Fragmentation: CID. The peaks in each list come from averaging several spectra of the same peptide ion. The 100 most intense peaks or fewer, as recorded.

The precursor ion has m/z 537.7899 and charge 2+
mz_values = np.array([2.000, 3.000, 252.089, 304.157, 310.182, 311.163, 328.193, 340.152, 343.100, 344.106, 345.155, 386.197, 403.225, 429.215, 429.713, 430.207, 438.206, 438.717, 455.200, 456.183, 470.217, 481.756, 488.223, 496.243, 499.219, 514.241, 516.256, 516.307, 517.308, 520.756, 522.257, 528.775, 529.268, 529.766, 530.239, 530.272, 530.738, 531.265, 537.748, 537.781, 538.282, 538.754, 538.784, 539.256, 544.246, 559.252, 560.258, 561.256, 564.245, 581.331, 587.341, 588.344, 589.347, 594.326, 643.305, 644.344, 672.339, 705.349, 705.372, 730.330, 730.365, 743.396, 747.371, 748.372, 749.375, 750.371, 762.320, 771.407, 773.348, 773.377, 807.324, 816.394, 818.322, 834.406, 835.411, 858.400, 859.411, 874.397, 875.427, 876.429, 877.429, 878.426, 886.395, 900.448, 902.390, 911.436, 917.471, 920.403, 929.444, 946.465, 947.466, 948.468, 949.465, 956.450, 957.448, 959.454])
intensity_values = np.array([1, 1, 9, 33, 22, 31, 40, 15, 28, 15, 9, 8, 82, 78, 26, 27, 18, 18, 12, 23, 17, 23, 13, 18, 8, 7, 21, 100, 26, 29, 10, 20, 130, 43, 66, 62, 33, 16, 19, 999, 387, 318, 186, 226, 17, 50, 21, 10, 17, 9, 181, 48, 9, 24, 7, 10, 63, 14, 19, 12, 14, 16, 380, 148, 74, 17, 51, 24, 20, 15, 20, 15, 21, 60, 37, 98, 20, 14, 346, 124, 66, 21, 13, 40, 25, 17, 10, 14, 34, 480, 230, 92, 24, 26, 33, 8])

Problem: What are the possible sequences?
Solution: KAQC[+57.0215]AIVER, 0.99

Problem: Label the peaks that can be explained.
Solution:
  304.157 y2
  310.182 b3-H2O
  311.163 b3-NH3
  328.193 b3
  345.155 internal C[+57.0215]AI
  386.197 y3-NH3
  403.225 y3
  429.215 y7-H2O²⁺
  429.713 y7-H2O²⁺ iso1
  430.207 y7-H2O²⁺ iso2
  488.223 b4
  516.307 y4
  517.308 y4 iso1
  528.775 precursor-H2O²⁺
  529.268 precursor-NH3²⁺
  529.766 precursor-NH3²⁺ iso1
  531.265 a5
  537.781 precursor²⁺
  538.282 precursor²⁺ iso1
  538.784 precursor²⁺ iso2
  559.252 b5
  560.258 b5 iso1
  561.256 b5 iso2
  587.341 y5
  588.344 y5 iso1
  589.347 y5 iso2
  644.344 a6
  672.339 b6
  747.371 y6
  748.372 y6 iso1
  749.375 y6 iso2
  750.371 y6 iso3
  771.407 b7
  858.400 y7-NH3
  859.411 y7-NH3 iso1
  875.427 y7
  876.429 y7 iso1
  877.429 y7 iso2
  878.426 y7 iso3
  900.448 b8
  929.444 y8-NH3
  946.465 y8
  947.466 y8 iso1
  948.468 y8 iso2
  949.465 y8 iso3

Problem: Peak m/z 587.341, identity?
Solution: m/z 587.341: y5, the last 5 residues (AIVER), charge 1+.